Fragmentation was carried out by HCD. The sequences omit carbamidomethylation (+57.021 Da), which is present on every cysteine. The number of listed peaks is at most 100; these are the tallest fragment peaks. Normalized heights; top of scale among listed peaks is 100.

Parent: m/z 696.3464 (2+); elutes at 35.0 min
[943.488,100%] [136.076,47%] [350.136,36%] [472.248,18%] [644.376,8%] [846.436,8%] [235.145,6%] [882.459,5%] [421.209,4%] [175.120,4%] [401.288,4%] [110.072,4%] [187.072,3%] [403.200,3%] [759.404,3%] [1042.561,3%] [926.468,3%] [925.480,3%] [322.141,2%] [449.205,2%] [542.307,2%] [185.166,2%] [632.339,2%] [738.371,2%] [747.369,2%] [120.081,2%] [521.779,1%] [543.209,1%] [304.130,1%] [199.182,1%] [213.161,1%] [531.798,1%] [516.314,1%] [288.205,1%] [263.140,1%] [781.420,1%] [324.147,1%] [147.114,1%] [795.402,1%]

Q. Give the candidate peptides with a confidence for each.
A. {"ADYVPSDQDLLR": "very high"}

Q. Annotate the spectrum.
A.
943.488  y8
136.076  Imm-Y
350.136  b3
472.248  y8²⁺
644.376  y5
846.436  y7
235.145  internal YV-CO
421.209  a4
175.120  y1
401.288  y3
187.072  b2
759.404  y6
1042.561  y9
926.468  y8-NH3
925.480  y8-H2O
322.141  a3
449.205  b4
521.779  y9²⁺
543.209  internal PSDQD
516.314  y4
288.205  y2
263.140  internal YV

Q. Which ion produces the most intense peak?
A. m/z 943.488 is identified as y8, representing the last 8 residues (PSDQDLLR), charge 1+.

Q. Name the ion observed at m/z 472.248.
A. m/z 472.248: y8²⁺, the last 8 residues (PSDQDLLR), charge 2+.

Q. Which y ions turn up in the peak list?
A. y1, y2, y3, y4, y5, y6, y7, y8 and y9.